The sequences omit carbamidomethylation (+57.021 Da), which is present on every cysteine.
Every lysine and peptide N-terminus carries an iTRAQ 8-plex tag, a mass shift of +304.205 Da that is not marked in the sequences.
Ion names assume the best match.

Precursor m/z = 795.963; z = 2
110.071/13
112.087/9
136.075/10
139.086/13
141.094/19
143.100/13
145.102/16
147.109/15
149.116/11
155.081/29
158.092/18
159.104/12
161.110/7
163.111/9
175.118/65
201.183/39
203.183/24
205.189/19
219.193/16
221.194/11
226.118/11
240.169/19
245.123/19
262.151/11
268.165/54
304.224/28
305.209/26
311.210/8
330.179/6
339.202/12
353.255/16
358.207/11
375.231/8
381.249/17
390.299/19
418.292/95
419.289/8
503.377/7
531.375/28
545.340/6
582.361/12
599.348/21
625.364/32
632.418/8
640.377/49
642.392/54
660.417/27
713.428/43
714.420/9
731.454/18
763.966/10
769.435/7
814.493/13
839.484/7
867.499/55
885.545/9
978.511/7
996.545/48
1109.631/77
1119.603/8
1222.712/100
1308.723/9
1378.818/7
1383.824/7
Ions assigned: 175.118 = y1, 262.151 = y2, 375.231 = y3, 545.340 = y5, 642.392 = y6, 713.428 = y7, 418.292 = b1, 531.375 = b2, 660.417 = b3, 731.454 = b4, 158.092 = y1-NH3, 245.123 = y2-NH3, 358.207 = y3-NH3, 625.364 = y6-NH3, 867.499 = y9-CH4SO, 996.545 = y10-CH4SO, 1109.631 = y11-CH4SO, 814.493 = b5-CH4SO, 390.299 = a1, 503.377 = a2, 632.418 = a3, 226.118 = int APG, 268.165 = int PGI, 339.202 = int APGI, 381.249 = int PGII, 112.087 = immonium R-NH3, 305.209 = cleaved tag
Peptide call: LLEAM[Oxidation]APGIISR - 0.99
Mods: oxidation on M5
Molecular formula: C63[13C]7H123N18[15N]O20S
Calculated monoisotopic mass: 1589.9118 Da
Backbone bonds with an ion: 10 of 11
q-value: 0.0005
From protein: ATP synthase subunit alpha, chloroplastic (atpA, A0T0F1)
Stretches of unproven order: G8-I9

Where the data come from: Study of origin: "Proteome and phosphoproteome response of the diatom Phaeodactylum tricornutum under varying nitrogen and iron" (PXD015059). Source species: Phaeodactylum tricornutum. The digesting enzyme was trypsin. The data come from LTQ Orbitrap Velos.